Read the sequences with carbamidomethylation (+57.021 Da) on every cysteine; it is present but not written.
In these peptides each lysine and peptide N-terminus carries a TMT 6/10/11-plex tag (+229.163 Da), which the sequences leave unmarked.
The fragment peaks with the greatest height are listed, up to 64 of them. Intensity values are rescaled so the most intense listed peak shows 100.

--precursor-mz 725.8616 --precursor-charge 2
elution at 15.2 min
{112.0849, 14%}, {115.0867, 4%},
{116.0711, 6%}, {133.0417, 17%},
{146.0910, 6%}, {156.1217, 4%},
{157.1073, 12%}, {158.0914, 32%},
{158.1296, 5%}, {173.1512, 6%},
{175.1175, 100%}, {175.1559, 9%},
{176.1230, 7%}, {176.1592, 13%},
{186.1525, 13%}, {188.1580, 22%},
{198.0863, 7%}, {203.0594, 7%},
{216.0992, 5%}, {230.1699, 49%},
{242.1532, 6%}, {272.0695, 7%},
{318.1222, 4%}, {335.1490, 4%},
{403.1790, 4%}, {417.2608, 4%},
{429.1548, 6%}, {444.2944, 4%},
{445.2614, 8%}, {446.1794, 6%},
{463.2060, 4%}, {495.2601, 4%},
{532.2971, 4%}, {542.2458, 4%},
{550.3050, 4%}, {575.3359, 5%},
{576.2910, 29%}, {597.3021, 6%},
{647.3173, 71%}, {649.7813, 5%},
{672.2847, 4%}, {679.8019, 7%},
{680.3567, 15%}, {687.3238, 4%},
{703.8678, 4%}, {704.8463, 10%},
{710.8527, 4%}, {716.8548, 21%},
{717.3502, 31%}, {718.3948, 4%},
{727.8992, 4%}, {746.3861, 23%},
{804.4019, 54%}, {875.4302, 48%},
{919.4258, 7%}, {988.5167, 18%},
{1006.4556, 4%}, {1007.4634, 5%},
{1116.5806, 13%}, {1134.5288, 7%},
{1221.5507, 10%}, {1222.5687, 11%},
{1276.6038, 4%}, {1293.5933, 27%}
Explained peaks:
175.1175,y1
335.1490,y2
463.2060,y3
576.2910,y4
804.4019,y6
919.4258,y7
1006.4556,y8
1134.5288,y9
445.2614,b2
532.2971,b3
647.3173,b4
746.3861,b5
875.4302,b6
988.5167,b7
1116.5806,b8
1276.6038,b9
157.1073,y1-H2O
158.0914,y1-NH3
318.1222,y2-NH3
446.1794,y3-NH3
687.3238,y5-H2O
417.2608,a2
718.3948,a5
716.8548,prec-H2O^2
717.3502,prec-NH3^2
198.0863,internal-QS-H2O
216.0992,internal-QS
133.0417,Imm-C(cam)
230.1699,intact tag
176.1230,y1+i
Candidate peptides:
  SQSDVELQCR (prob. 99%)
PTMs: only the fixed ones | Theoretical neutral mass: 1449.7085 Da | Explained intensity: 69% | Bond coverage: 9 of 9 | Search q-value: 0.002 | Protein match: aspartate--tRNA ligase (HaLaN_06296, A0A699YV59) | Protein positions: 140-149 | Observed mass: 1449.709 Da | Cleavage: one end was not made by the enzyme | Residues the ladder does not order: none

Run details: Sample conditions: organism: Haematococcus pluvialis; material: extracellular vesicles from culture medium; treatment: high light (350 µmol/m2/s) and sodium acetate (45 mM) stress; extract: exosome protein extraction kit, tryptic peptides; method: TMT labelling, HPLC fractionation, LC-MS/MS. Proteolytic enzyme: trypsin.